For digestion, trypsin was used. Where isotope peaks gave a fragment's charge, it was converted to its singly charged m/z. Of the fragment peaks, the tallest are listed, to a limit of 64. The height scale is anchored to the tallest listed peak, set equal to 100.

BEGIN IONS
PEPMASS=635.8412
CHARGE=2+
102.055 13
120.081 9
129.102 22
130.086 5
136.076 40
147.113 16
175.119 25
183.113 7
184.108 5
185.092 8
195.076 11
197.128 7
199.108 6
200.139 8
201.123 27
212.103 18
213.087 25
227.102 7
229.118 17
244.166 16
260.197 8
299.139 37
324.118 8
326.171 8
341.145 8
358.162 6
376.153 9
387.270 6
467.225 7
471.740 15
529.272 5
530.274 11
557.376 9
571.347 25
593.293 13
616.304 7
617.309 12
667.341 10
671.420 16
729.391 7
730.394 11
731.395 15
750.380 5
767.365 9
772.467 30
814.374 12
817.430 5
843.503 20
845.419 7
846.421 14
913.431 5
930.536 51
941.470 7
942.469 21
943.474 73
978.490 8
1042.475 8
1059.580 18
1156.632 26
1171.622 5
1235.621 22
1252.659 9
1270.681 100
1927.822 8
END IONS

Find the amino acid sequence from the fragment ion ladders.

The precursor m/z of 635.8412 at charge 2+ translates to a neutral mass of 1269.668 Da.

The y series is read from the C-terminus and starts from water plus a proton (19.018):
y1 175.119: +156.101 = R
y3 387.270: +212.151 = perhaps L/I + V (order unknown)
y5 557.376: +170.106 = perhaps A + V, or G + L/I (order unknown)
y6 671.420: +114.044 = N
y7 772.467: +101.047 = T
y8 843.503: +71.036 = A
y9 930.536: +87.033 = S
y10 1059.580: +129.044 = E
y11 1156.632: +97.052 = P
Interval from the last y ion to the full peptide (MH+): 114.04 = N

b ladder as read from the N-terminus, with a proton (1.007) as the base:
b2 212.103: +211.096 = perhaps N + P (order unknown)
b3 341.145: +129.042 = E

Combined: NPESATN[170.106 Da][212.151 Da]R. These steps give only the mass of each gap.

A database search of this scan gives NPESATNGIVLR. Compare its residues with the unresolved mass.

GI weighs 170.106, for the gap of 170.106.
VL weighs 212.152, for the gap of 212.151.
Calculated mass 1269.668 Da; observed 1269.668 Da.

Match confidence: near certain
Identified fragments:
| m/z | ion |
|---|---|
| 1270.681 | precursor |
| 930.536 | y9 |
| 772.467 | y7 |
| 1156.632 | y11 |
| 175.119 | y1 |
| 843.503 | y8 |
| 212.103 | b2 |
| 1059.580 | y10 |
| 671.420 | y6 |
| 102.055 | E immonium |
| 195.076 | b2-NH3 |
| 557.376 | y5 |
| 324.118 | b3-NH3 |
| 341.145 | b3 |
| 387.270 | y3 |
| 184.108 | a2 |